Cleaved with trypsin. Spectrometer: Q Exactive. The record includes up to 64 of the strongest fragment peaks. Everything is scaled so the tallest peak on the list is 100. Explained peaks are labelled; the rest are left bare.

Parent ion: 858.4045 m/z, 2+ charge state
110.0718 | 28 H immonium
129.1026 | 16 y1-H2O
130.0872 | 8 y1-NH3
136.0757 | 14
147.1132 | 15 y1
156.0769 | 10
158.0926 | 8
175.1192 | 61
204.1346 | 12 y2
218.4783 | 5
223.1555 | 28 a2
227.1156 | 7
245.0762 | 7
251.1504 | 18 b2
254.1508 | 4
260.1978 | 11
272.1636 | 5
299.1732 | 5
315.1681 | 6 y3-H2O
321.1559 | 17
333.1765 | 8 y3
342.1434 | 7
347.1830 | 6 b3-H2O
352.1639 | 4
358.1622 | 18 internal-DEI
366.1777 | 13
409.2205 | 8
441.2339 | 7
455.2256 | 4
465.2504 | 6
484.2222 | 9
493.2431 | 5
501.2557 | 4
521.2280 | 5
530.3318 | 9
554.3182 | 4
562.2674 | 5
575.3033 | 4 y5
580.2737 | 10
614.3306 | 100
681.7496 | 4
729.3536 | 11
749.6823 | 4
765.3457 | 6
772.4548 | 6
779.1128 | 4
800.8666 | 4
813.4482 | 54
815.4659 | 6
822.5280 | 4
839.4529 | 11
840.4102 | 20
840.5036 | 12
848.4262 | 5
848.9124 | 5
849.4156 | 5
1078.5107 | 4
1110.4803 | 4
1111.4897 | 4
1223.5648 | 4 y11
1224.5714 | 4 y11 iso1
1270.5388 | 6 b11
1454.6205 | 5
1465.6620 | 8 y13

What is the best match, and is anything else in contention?
  HINQTGNFNDEIEGK, probability 99%